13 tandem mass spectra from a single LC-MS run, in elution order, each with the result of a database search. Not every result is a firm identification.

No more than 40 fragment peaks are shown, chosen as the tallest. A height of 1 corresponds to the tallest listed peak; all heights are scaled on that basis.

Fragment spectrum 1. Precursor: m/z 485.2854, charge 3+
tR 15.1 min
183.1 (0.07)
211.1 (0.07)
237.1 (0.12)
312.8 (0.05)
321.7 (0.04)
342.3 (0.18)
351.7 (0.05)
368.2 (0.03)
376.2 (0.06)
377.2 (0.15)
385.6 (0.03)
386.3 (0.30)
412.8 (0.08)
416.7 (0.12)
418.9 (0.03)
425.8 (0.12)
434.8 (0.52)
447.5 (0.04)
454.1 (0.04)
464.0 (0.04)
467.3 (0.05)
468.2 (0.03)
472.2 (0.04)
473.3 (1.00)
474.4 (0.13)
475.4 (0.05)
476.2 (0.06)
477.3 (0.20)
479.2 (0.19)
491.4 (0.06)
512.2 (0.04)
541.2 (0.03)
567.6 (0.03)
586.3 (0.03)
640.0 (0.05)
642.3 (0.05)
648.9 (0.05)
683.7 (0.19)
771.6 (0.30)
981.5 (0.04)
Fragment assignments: 237.1 [y2++], 312.8 [b4-H2O++], 321.7 [b4++], 342.3 [y4++], 376.2 [y1], 377.2 [b5-H2O++], 386.3 [b5++], 425.8 [b6-H2O++], 434.8 [b6++], 454.1 [b2], 473.3 [y2], 474.4 [y2 M+1], 479.2 [prec-H2O+++], 491.4 [b7++], 541.2 [b3], 586.3 [y3], 642.3 [b4], 683.7 [y4], 771.6 [b5], 981.5 [b7]
Best candidate: [TMT6plex]-SHSTEPLPK[TMT6plex]
Probability: 0.99
Other possibilities: none
PTMs: a TMT 6/10/11-plex tag on the N-terminus and a TMT 6/10/11-plex tag on K9

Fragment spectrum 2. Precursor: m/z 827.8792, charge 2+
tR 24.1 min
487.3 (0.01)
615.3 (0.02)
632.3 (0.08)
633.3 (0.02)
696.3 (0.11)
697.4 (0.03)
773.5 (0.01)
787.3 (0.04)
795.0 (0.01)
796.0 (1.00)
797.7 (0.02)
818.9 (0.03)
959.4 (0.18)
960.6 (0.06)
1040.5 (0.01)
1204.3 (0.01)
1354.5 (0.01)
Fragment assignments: 487.3 [b2], 615.3 [b3], 696.3 [y6], 697.4 [y6 M+1], 818.9 [prec-H2O++], 959.4 [b7], 960.6 [b7 M+1]
Best candidate: [TMT6plex]-AWQGTADGGMM[Oxidation]ER
Probability: 0.80
Other possibilities: [TMT6plex]-AWQGTADGGM[Oxidation]MER (prob. 0.20)
Protein match: Scaffold attachment factor B1 (Safb, D3YXK2)

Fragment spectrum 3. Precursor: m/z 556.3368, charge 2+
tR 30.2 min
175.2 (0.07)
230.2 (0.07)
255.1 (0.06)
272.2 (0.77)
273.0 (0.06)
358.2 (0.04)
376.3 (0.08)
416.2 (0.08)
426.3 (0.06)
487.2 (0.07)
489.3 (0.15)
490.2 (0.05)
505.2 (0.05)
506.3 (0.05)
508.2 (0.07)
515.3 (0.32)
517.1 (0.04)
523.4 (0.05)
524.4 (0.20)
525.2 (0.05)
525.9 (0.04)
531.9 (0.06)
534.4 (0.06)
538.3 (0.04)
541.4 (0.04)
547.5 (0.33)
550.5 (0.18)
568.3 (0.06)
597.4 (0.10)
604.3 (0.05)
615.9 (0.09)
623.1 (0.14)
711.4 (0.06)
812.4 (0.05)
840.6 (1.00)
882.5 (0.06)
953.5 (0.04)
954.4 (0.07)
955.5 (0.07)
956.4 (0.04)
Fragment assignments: 175.2 [y1], 255.1 [y2-NH3], 272.2 [y2], 416.2 [b2], 487.2 [a3], 515.3 [b3], 547.5 [prec-H2O++], 597.4 [y5], 711.4 [b5], 840.6 [b6]
Best candidate: [TMT6plex]-SVVPVEPR
Probability: 0.95
Other possibilities: none
PTMs: a TMT 6/10/11-plex tag on the N-terminus
Protein match: Zinc finger MYM-type protein 4 (Zmym4, A2A791)

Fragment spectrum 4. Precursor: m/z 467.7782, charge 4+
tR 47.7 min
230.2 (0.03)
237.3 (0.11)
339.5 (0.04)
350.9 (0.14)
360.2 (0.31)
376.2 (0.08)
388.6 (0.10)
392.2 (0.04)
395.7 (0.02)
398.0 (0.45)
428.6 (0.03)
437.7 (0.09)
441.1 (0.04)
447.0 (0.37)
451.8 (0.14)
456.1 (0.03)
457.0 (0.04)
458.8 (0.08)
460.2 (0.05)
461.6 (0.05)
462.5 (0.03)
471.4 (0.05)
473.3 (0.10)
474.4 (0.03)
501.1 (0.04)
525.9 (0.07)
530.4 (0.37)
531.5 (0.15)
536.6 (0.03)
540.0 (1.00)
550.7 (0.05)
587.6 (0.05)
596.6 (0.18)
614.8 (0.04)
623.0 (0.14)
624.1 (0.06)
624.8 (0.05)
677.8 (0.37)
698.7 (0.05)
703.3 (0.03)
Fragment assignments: 237.3 [y2++], 360.2 [b7+++], 376.2 [y1], 398.0 [b8+++], 447.0 [b9+++], 473.3 [y2], 474.4 [y2 M+1], 530.4 [y3], 531.5 [y3 M+1], 540.0 [b7++], 596.6 [b8++]
Best candidate: [TMT6plex]-RAQEINHLFGPK[TMT6plex]
Probability: 0.99
Other possibilities: none
PTMs: a TMT 6/10/11-plex tag on the N-terminus and a TMT 6/10/11-plex tag on K12

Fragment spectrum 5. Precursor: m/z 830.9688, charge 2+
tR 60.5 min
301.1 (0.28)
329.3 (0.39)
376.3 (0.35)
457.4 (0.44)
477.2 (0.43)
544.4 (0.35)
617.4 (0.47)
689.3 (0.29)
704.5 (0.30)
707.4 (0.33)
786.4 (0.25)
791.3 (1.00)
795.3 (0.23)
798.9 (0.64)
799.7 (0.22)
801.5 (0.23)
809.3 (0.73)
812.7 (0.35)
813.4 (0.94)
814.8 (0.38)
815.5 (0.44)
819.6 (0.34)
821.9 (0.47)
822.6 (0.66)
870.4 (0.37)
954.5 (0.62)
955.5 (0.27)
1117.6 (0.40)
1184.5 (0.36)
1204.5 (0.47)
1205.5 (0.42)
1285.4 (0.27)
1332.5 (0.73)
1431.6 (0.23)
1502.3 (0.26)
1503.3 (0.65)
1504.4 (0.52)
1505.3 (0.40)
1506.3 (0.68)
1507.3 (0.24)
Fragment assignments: 301.1 [a1], 329.3 [b1], 376.3 [y1], 457.4 [b2], 477.2 [y2], 544.4 [b3], 689.3 [b4-H2O], 704.5 [y4], 707.4 [b4], 791.3 [y5], 821.9 [prec-H2O++], 870.4 [b5], 954.5 [y6], 955.5 [y6 M+1], 1117.6 [y7], 1184.5 [b8], 1204.5 [y8], 1205.5 [y8 M+1], 1285.4 [b9], 1332.5 [y9]
Best candidate: [TMT6plex]-VQSYYSNLTK[TMT6plex]
Probability: 0.99
Other possibilities: none
PTMs: a TMT 6/10/11-plex tag on the N-terminus and a TMT 6/10/11-plex tag on K10
Protein match: Eukaryotic elongation factor 2 kinase (Eef2k, O08796)

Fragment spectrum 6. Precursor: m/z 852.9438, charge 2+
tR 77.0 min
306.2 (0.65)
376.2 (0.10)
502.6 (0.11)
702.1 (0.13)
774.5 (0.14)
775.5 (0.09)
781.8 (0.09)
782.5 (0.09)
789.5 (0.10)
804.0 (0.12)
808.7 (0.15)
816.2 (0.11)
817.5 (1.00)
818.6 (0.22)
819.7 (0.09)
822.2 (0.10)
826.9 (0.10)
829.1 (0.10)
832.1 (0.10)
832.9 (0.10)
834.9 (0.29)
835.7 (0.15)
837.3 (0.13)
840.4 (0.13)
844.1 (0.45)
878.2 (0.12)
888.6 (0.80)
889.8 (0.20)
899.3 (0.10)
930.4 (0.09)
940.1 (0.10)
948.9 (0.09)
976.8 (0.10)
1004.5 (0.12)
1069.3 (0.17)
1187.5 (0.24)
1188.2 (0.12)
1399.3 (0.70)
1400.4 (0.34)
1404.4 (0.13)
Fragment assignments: 306.2 [y2], 702.1 [b6], 817.5 [b7], 818.6 [b7 M+1], 844.1 [prec-H2O++], 888.6 [y8], 889.8 [y8 M+1], 930.4 [b8], 1187.5 [b11], 1404.4 [y14]
Best candidate: [TMT6plex]-AGSGTVDISGLPDMR
Probability: 0.99
Other possibilities: none
PTMs: a TMT 6/10/11-plex tag on the N-terminus

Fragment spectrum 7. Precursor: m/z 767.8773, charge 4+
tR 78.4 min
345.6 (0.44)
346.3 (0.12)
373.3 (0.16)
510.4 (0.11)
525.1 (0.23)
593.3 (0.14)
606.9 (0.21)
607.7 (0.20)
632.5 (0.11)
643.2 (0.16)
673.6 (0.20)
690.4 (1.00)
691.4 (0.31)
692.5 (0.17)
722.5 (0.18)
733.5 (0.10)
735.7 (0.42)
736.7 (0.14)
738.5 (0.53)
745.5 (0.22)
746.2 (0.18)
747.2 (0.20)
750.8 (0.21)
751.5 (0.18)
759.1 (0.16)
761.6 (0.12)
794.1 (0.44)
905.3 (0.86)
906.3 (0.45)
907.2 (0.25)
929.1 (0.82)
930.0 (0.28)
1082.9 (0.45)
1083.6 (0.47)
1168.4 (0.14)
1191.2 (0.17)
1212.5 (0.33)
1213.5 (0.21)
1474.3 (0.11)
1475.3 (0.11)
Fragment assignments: 345.6 [y4++], 373.3 [b6++], 593.3 [y3], 606.9 [b10++], 632.5 [b5], 690.4 [y4], 691.4 [y4 M+1], 735.7 [b12++], 745.5 [b6], 905.3 [b7], 906.3 [b7 M+1], 929.1 [y14++], 1082.9 [y17++], 1212.5 [b10], 1213.5 [b10 M+1]
Best candidate: [TMT6plex]-GGAGC[Carbamidomethyl]IC[Carbamidomethyl]PPLPC[Carbamidomethyl]QQEPVQAEPGC[Carbamidomethyl]K[TMT6plex]
Probability: 0.90
Other possibilities: none
PTMs: a TMT 6/10/11-plex tag on the N-terminus, carbamidomethylation on C5, carbamidomethylation on C7, carbamidomethylation on C12, carbamidomethylation on C23 and a TMT 6/10/11-plex tag on K24
Protein match: Somatostatin receptor type 4 (Sstr4, P49660)

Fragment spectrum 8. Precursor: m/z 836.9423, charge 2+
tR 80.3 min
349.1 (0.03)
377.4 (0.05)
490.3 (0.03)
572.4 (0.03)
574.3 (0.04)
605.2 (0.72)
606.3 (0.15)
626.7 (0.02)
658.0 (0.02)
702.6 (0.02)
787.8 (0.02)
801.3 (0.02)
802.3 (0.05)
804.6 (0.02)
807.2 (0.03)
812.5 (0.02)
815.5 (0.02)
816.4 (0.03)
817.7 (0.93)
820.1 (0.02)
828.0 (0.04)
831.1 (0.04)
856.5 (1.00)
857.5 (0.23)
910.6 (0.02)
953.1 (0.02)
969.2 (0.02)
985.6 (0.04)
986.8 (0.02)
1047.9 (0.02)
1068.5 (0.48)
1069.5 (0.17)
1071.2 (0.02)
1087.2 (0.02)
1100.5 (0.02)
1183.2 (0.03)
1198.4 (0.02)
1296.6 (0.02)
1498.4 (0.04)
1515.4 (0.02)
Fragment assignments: 349.1 [a1], 377.4 [b1], 490.3 [b2], 574.3 [y5-NH3], 605.2 [b3], 606.3 [b3 M+1], 817.7 [b5], 828.0 [prec-H2O++], 856.5 [y8], 857.5 [y8 M+1], 985.6 [b7], 986.8 [b7 M+1], 1068.5 [y10], 1069.5 [y10 M+1], 1296.6 [y12]
Best candidate: [TMT6plex]-FLDPDPAPSTLDR
Probability: 0.99
Other possibilities: none
PTMs: a TMT 6/10/11-plex tag on the N-terminus
Protein match: NAC-alpha domain-containing protein 1 (Nacad, Q5SWP3)

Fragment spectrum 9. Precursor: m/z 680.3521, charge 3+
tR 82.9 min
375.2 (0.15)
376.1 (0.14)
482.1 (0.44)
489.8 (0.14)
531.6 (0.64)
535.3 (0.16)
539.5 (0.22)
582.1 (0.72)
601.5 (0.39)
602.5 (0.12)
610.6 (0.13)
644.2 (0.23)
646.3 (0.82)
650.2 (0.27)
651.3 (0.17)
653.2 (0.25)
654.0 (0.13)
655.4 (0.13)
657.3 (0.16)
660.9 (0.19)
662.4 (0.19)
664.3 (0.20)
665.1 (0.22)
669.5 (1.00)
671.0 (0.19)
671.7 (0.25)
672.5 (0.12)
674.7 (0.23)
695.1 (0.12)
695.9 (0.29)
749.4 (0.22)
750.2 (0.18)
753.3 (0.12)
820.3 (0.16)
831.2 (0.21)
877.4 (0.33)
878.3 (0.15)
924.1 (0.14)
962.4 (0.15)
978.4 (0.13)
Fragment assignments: 375.2 [y3], 489.8 [y9++], 535.3 [y4], 539.5 [y10++], 582.1 [b8++], 601.5 [b9-H2O++], 610.6 [b9++], 646.3 [b10++], 650.2 [y5], 749.4 [y6], 820.3 [y7], 877.4 [y8], 878.3 [y8 M+1], 924.1 [b15-H2O++], 962.4 [b6], 978.4 [y9]
Best candidate: [TMT6plex]-YNENLVVTGAVDC[Carbamidomethyl]SLR
Probability: 0.99
Other possibilities: none
PTMs: a TMT 6/10/11-plex tag on the N-terminus and carbamidomethylation on C13
Protein match: Peroxisomal targeting signal 2 receptor (Pex7, P97865)

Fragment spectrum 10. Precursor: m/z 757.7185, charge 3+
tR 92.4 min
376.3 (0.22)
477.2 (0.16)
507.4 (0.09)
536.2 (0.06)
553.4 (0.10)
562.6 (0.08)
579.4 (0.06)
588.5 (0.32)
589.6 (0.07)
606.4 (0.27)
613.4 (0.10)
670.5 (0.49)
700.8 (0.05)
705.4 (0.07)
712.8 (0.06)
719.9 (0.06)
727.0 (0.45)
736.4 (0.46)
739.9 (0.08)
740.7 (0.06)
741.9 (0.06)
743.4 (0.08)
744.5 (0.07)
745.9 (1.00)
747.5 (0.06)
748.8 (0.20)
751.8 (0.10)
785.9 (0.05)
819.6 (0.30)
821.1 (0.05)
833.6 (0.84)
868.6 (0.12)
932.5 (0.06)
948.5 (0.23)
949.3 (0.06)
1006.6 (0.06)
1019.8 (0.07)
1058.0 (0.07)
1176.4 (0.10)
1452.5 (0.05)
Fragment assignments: 376.3 [y1], 477.2 [y2], 553.4 [b8++], 588.5 [b9++], 606.4 [y3], 670.5 [b10++], 727.0 [b11++], 739.9 [y11-NH3++ or y11-H2O++], 748.8 [y11++], 751.8 [prec-H2O+++], 819.6 [y5], 833.6 [b13++], 932.5 [y6], 948.5 [b15++], 1006.6 [b7]
Best candidate: [TMT6plex]-SMPC[Carbamidomethyl]ADDVAYINVETK[TMT6plex]
Probability: 0.99
Other possibilities: none
PTMs: a TMT 6/10/11-plex tag on the N-terminus, carbamidomethylation on C4 and a TMT 6/10/11-plex tag on K16
Protein match: GSK3B-interacting protein (Gskip, Q8BGR8)

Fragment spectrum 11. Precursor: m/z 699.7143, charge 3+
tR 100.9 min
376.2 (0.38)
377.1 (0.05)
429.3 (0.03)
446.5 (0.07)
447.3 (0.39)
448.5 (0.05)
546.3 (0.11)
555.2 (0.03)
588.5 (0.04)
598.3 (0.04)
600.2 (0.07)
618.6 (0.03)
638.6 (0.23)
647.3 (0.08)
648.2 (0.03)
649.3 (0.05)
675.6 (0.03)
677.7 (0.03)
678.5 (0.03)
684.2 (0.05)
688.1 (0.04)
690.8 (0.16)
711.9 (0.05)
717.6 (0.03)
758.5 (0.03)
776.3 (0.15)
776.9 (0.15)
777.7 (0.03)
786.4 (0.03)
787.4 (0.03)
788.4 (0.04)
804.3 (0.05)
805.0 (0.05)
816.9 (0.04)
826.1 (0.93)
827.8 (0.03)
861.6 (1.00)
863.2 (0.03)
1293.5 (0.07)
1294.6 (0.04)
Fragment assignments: 376.2 [y1], 377.1 [y1 M+1], 429.3 [y2-H2O], 447.3 [y2], 448.5 [y2 M+1], 546.3 [y3], 555.2 [b3], 638.6 [b9-H2O++ or b9-NH3++], 647.3 [b9++], 711.9 [b10++], 776.3 [b11++], 786.4 [y5-H2O], 804.3 [y5], 816.9 [b12-H2O++], 826.1 [b12++], 861.6 [b13++], 1293.5 [b9], 1294.6 [b9 M+1]
Best candidate: [TMT6plex]-EPVQYFNSVEEVAK[TMT6plex]
Probability: 0.90
Other possibilities: none
PTMs: a TMT 6/10/11-plex tag on the N-terminus and a TMT 6/10/11-plex tag on K14

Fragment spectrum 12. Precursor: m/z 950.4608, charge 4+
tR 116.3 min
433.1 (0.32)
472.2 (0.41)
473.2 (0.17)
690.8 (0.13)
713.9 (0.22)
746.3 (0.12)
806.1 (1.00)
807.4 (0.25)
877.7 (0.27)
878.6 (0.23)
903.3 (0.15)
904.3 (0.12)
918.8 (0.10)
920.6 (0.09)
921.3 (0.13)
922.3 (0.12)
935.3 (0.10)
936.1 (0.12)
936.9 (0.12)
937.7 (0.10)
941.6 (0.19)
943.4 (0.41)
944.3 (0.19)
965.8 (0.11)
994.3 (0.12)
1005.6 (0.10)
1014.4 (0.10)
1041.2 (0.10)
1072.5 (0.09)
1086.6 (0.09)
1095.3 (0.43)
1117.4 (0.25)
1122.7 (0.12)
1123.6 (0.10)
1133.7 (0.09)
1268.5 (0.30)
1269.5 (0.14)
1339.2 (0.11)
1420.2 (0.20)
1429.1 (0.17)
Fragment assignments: 433.1 [y2], 472.2 [y6++], 713.9 [y11++], 746.3 [b7], 806.1 [y13++], 921.3 [y16++], 936.1 [b19++], 943.4 [y6], 944.3 [y6 M+1], 1095.3 [b23++], 1268.5 [b12], 1269.5 [b12 M+1]
Best candidate: [Acetyl]-SGEDSEVRPVAVAEGSSNGSSGSPSPGDTLPWNLGK[TMT6plex]
Probability: 0.90
Other possibilities: none
PTMs: acetylation on the N-terminus and a TMT 6/10/11-plex tag on K36
Protein match: Isoform PLEC-0,1C of Plectin (Plec, Q9QXS1-6)

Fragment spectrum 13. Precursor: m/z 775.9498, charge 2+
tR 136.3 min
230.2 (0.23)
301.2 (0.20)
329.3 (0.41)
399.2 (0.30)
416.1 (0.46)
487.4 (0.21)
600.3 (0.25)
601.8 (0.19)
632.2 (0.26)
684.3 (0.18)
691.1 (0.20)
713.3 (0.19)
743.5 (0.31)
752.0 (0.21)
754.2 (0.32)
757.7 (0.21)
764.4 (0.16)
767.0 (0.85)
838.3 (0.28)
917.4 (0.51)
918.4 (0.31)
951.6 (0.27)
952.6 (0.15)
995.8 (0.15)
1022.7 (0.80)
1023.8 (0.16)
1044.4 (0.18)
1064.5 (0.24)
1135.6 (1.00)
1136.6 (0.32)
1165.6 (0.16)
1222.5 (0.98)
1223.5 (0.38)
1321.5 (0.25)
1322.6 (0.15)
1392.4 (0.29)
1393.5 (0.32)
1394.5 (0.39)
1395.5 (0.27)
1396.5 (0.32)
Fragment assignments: 301.2 [a1], 329.3 [b1], 399.2 [y4-NH3], 416.1 [y4], 487.4 [b3], 600.3 [y6], 691.1 [b5], 713.3 [y7], 767.0 [prec-H2O++], 838.3 [b6], 917.4 [y9], 918.4 [y9 M+1], 951.6 [b7], 952.6 [b7 M+1], 1022.7 [b8], 1023.8 [b8 M+1], 1064.5 [y10], 1135.6 [b9], 1136.6 [b9 M+1], 1165.6 [y11], 1222.5 [y12], 1223.5 [y12 M+1]
Best candidate: [TMT6plex]-VGTFGFLALPGSR
Probability: 0.99
Other possibilities: none
PTMs: a TMT 6/10/11-plex tag on the N-terminus
Protein match: Acetylcholinesterase (Ache, P21836)

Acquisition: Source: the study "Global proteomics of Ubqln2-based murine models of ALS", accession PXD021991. Species listed for the study: Homo sapiens and Mus musculus. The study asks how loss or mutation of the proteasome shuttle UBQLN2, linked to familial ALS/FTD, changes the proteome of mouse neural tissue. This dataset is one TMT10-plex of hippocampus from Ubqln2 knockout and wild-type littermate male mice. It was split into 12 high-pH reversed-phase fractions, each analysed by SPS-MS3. The sample: material: hippocampus; tmt channels: Ubqln2 knockout and wild type littermates mixed; method: TMT10-plex SPS-MS3, Orbitrap Fusion; fraction: 2. The protease here was trypsin. Precursor fragmentation: CID. Fragments were measured at unit resolution, so match them within 0.5 m/z.